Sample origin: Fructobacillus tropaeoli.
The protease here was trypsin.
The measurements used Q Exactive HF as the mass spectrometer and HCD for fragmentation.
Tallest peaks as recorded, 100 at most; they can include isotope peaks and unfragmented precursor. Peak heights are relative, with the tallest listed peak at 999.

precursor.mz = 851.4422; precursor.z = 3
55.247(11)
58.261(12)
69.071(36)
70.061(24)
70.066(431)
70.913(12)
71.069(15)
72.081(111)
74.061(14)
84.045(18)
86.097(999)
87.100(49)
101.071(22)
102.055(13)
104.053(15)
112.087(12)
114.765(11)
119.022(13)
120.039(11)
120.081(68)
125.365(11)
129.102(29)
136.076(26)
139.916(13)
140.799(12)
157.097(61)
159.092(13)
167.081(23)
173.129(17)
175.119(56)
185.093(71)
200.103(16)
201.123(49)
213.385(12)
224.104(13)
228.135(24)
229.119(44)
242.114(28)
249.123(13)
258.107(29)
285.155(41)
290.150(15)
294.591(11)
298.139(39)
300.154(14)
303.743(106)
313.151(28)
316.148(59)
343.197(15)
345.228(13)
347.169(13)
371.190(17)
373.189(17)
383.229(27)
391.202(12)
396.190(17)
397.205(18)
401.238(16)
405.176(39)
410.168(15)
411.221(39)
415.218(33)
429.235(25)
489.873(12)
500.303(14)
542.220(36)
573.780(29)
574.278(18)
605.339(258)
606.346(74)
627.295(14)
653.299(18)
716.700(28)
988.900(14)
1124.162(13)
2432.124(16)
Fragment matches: 175.12: y1, 345.23: y3, 605.34: y5, 573.78: y11++, 229.12: b2, 316.15: b3, 429.24: b4, 298.14: b3-H2O, 411.22: b4-H2O, 201.12: a2, 401.24: a4, 157.10: internal PS-CO, 167.08: internal PS-H2O, 185.09: internal PS, 224.10: internal PSG-H2O, 242.11: internal PSG, 249.12: internal TF, 258.11: internal AAD, 290.15: internal FAA, 300.15: internal ADL, 313.15: internal PSGA, 371.19: internal AADL, 396.19: internal TFF, 405.18: internal FAAD, 415.22: internal DSIV, 542.22: internal PSGAND, 70.07: Imm-P, 72.08: Imm-V, 74.06: Imm-T, 86.10: Imm-L/I, 112.09: Imm-R-NH3, 120.08: Imm-F, 136.08: Imm-Y, 71.07: Imm-P M+1, 87.10: Imm-L/I M+1, 574.28: y11++ M+1, 606.35: y5 M+1
Proposed sequence: LDSIVTFFAADLIPSGANDPYGLR (high)
Mods: none
Elemental formula: C117H178N28O36
Monoisotopic mass: 2551.2959 Da
Precursor mass error: +3.5 ppm
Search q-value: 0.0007
Precursor neutral mass: 2551.305 Da